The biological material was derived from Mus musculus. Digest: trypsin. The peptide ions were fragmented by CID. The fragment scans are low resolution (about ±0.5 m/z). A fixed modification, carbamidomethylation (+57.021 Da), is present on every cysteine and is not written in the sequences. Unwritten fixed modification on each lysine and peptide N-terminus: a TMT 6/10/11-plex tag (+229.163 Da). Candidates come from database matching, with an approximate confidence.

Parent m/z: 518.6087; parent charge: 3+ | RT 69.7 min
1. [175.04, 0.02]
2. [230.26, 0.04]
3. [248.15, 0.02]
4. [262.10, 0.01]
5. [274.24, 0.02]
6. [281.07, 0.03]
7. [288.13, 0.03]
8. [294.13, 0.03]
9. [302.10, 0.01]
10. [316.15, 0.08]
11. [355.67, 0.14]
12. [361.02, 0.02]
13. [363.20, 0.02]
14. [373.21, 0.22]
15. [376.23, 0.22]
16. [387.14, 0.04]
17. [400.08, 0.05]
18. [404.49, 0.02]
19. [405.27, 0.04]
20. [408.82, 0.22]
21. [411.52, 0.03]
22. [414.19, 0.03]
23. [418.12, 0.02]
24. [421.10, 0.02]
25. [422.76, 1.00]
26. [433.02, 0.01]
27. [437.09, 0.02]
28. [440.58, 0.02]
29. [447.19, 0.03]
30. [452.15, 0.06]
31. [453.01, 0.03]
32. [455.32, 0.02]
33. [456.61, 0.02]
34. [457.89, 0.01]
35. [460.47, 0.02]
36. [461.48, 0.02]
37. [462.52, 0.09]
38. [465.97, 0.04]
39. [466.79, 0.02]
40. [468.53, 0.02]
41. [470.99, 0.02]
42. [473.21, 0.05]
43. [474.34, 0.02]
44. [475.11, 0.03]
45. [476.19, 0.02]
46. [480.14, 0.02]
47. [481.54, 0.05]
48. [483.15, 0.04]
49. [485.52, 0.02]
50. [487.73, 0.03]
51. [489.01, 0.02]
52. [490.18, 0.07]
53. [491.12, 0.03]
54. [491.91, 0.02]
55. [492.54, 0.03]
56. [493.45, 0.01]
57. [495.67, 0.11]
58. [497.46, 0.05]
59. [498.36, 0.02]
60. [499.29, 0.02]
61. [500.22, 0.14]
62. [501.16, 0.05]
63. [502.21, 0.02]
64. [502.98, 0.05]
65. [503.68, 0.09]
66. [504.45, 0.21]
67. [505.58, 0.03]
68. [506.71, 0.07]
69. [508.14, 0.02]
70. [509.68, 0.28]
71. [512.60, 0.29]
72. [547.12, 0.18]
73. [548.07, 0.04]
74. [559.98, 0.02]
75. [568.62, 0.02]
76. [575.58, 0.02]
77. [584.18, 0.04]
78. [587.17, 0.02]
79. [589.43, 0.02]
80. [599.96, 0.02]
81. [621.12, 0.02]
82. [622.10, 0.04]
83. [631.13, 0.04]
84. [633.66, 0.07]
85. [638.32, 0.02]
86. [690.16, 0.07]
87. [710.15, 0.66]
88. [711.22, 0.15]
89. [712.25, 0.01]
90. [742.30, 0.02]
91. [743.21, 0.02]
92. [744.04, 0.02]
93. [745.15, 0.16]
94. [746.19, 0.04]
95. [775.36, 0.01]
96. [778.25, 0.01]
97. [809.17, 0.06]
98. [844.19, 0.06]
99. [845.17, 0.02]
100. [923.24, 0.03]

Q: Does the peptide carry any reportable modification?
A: No, there is none to report.

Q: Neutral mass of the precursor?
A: A neutral mass of 1552.804 Da follows from (m/z − 1.00728) × 3.

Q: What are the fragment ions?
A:
| m/z | ion |
|---|---|
| 175.04 | y1 +R |
| 288.13 | y2 +L |
| 387.14 | y3 +V |
| 547.12 | y4 +C |
| 710.15 | y5 +Y |
| 355.67 | y5^2 |
| 809.17 | y6 +V |
| 405.27 | y6^2 |
| 923.24 | y7 +N |
| 462.52 | y7^2 |
| 502.98 | b2 +SW |
| 631.13 | b3 +Q |
| 745.15 | b4 +N |
| 373.21 | b4^2 |
| 844.19 | b5 +V |
| 422.76 | b5^2 |
| 504.45 | b6^2 +Y |
| 475.11 | a2 |
| 495.67 | b6-H2O^2 or b6-NH3^2 |
| 512.60 | precursor-H2O^3 |
| 548.07 | y4 M+1 |
| 711.22 | y5 M+1 |
| 746.19 | b4 M+1 |
| 845.17 | b5 M+1 |

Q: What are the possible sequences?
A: SWQNVYCVLR
Probability: 0.99

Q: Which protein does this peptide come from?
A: Spectrin beta chain (Sptbn2, Q68FG2), residues 2242 to 2251.

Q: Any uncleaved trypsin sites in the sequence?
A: No missed cleavages.

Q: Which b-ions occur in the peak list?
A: b2, b3, b4, b5 and b6.

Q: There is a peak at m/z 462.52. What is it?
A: The peak at m/z 462.52 is y7^2: the last 7 residues (NVYCVLR), charge 2+.